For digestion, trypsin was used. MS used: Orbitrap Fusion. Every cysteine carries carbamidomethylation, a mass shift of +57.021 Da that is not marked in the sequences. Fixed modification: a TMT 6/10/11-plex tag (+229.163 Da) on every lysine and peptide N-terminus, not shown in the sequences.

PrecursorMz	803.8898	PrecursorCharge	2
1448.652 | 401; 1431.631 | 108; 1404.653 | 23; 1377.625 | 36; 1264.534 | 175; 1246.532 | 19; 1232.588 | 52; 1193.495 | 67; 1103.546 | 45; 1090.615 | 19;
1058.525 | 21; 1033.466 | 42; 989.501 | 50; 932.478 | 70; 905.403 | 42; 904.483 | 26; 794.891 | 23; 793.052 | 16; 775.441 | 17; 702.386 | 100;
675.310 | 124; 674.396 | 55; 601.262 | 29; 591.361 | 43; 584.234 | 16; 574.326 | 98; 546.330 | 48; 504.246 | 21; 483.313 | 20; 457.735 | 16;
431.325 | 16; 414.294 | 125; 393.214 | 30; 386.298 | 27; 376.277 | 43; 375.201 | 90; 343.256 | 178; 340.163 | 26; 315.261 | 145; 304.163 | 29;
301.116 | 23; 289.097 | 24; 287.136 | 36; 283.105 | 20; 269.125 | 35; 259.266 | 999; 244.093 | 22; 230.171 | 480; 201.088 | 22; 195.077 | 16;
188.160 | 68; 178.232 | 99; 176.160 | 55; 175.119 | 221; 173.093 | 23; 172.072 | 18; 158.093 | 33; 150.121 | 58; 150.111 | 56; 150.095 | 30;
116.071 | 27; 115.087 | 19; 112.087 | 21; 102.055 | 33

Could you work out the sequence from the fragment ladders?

For precursor m/z 803.8898 and charge 2+: neutral mass 1605.765 Da.

Take water plus a proton (19.018) as the start and read the y series from the C-terminus:
y1 175.119: +156.101 = R
y2 304.163: +129.044 = E
y3 375.201: +71.038 = A
y4 504.246: +129.045 = E
y6 675.310: +171.064 = a gap (could be G + N, in either order)
y8 905.403: +230.093 = a gap (could be E + T, or M + V, in either order)
y9 1033.466: +128.063 = Q
y10 1193.495: +160.029 = C(+57.02)
y11 1264.534: +71.039 = A
From: last y ion; to: whole peptide (MH+); difference: 342.24 = L/I with the terminal +229.16

With a proton (1.007) as the starting point, the b ladder from the N-terminus reads:
b1 343.256: +342.249 = L/I with the terminal +229.16
b2 414.294: +71.038 = A
b3 574.326: +160.032 = C(+57.02)
b4 702.386: +128.060 = Q
b6 932.478: +230.092 = a gap (could be E + T, or M + V, in either order)
b7 989.501: +57.023 = G
b8 1103.546: +114.045 = N
b9 1232.588: +129.042 = E
Whole peptide (MH+, less water) minus the last b ion: 356.17 = an unassigned stretch

Partial sequence: LACQ[230.092]GNEAER. Leu and Ile weigh the same, so both are written L.

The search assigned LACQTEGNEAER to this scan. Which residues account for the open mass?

- TE: calculated 230.090, observed 230.092
Whole peptide: calculated 1605.762 Da, measured 1605.765.

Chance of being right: 99%
Annotated peaks: 175.119 = y1 | 304.163 = y2 | 375.201 = y3 | 504.246 = y4 | 675.310 = y6 | 905.403 = y8 | 1033.466 = y9 | 1193.495 = y10 | 1264.534 = y11 | 343.256 = b1 | 414.294 = b2 | 574.326 = b3 | 702.386 = b4 | 932.478 = b6 | 989.501 = b7 | 1103.546 = b8 | 1232.588 = b9 | 158.093 = y1-NH3 | 287.136 = y2-NH3 | 601.262 = y5-NH3 | 1246.532 = y11-H2O | 315.261 = a1 | 386.298 = a2 | 546.330 = a3 | 904.483 = a6 | 794.891 = prec-H2O++ | 283.105 = internal-EGN-H2O | 301.116 = internal-EGN | 102.055 = immonium E | 112.087 = immonium R-NH3 | 230.171 = intact tag